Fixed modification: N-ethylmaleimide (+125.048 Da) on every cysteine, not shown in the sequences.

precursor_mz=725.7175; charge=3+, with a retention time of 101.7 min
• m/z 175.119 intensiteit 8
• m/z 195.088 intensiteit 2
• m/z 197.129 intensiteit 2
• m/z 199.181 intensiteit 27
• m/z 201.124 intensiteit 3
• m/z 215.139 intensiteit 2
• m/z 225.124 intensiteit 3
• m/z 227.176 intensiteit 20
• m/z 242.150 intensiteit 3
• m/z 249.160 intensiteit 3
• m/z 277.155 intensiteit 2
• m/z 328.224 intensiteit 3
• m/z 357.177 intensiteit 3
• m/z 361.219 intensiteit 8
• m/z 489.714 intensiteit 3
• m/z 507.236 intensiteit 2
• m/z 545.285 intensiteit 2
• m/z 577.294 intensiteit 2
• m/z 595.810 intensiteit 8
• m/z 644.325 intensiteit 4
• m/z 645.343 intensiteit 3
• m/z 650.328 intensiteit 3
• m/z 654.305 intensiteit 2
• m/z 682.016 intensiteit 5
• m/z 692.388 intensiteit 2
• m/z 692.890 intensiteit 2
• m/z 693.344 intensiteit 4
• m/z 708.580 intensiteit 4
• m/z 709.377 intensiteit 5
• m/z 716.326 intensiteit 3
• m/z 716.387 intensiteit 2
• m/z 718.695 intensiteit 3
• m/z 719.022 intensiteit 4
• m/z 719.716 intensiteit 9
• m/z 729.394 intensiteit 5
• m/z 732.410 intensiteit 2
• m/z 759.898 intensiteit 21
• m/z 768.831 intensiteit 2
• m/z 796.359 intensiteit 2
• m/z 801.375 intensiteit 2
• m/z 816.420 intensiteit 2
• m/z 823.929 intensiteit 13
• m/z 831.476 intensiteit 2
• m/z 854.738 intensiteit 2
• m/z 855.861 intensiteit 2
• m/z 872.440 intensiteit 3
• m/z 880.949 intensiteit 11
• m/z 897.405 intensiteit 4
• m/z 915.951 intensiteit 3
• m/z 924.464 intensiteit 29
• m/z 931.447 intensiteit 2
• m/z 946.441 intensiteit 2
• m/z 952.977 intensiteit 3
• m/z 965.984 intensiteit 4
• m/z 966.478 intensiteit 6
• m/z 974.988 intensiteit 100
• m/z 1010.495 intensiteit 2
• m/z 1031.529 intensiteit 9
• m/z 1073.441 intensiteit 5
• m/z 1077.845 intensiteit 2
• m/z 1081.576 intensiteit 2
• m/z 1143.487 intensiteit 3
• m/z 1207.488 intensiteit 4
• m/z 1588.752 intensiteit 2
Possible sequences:
1. ILTSNQTQVTNRLETDSVR (very strong, 99%)
Chemical formula: C89H155N29O34; Calculated monoisotopic mass: 2174.1291 Da; Precursor mass error: +0.7 ppm; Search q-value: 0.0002; Organism: Drosophila melanogaster; Neutral mass: 2174.131 Da
Marked peaks:
• m/z 175.119 intensiteit 8 <y1+>
• m/z 195.088 intensiteit 2 <?>
• m/z 197.129 intensiteit 2 <internal-LT-H2O>
• m/z 199.181 intensiteit 27 <a2+>
• m/z 201.124 intensiteit 3 <internal-VT>
• m/z 215.139 intensiteit 2 <internal-LT>
• m/z 225.124 intensiteit 3 <?>
• m/z 227.176 intensiteit 20 <b2+>
• m/z 242.150 intensiteit 3 <?>
• m/z 249.160 intensiteit 3 <?>
• m/z 277.155 intensiteit 2 <?>
• m/z 328.224 intensiteit 3 <b3+>
• m/z 357.177 intensiteit 3 <?>
• m/z 361.219 intensiteit 8 <y3+>
• m/z 489.714 intensiteit 3 <?>
• m/z 507.236 intensiteit 2 <?>
• m/z 545.285 intensiteit 2 <y9++>
• m/z 577.294 intensiteit 2 <y5+>
• m/z 595.810 intensiteit 8 <y10++>
• m/z 644.325 intensiteit 4 <?>
• m/z 645.343 intensiteit 3 <y11++>
• m/z 650.328 intensiteit 3 <y17+++>
• m/z 654.305 intensiteit 2 <?>
• m/z 682.016 intensiteit 5 <?>
• m/z 692.388 intensiteit 2 <?>
• m/z 692.890 intensiteit 2 <?>
• m/z 693.344 intensiteit 4 <?>
• m/z 708.580 intensiteit 4 <?>
• m/z 709.377 intensiteit 5 <y12++>
• m/z 716.326 intensiteit 3 <?>
• m/z 716.387 intensiteit 2 <?>
• m/z 718.695 intensiteit 3 <?>
• m/z 719.022 intensiteit 4 <?>
• m/z 719.716 intensiteit 9 <precursor-H2O+++>
• m/z 729.394 intensiteit 5 <?>
• m/z 732.410 intensiteit 2 <?>
• m/z 759.898 intensiteit 21 <y13++>
• m/z 768.831 intensiteit 2 <?>
• m/z 796.359 intensiteit 2 <?>
• m/z 801.375 intensiteit 2 <?>
• m/z 816.420 intensiteit 2 <?>
• m/z 823.929 intensiteit 13 <y14++>
• m/z 831.476 intensiteit 2 <?>
• m/z 854.738 intensiteit 2 <?>
• m/z 855.861 intensiteit 2 <?>
• m/z 872.440 intensiteit 3 <y15-NH3++>
• m/z 880.949 intensiteit 11 <y15++>
• m/z 897.405 intensiteit 4 <?>
• m/z 915.951 intensiteit 3 <y16-NH3++>
• m/z 924.464 intensiteit 29 <y16++>
• m/z 931.447 intensiteit 2 <?>
• m/z 946.441 intensiteit 2 <?>
• m/z 952.977 intensiteit 3 <?>
• m/z 965.984 intensiteit 4 <y17-H2O++>
• m/z 966.478 intensiteit 6 <y17-NH3++>
• m/z 974.988 intensiteit 100 <y17++>
• m/z 1010.495 intensiteit 2 <?>
• m/z 1031.529 intensiteit 9 <y18++>
• m/z 1073.441 intensiteit 5 <?>
• m/z 1077.845 intensiteit 2 <?>
• m/z 1081.576 intensiteit 2 <?>
• m/z 1143.487 intensiteit 3 <?>
• m/z 1207.488 intensiteit 4 <?>
• m/z 1588.752 intensiteit 2 <?>

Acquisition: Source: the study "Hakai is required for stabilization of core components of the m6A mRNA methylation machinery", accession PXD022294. Species: Drosophila melanogaster. Digestion enzyme: trypsin. Fragmentation was carried out by HCD, with Q Exactive Plus as the instrument.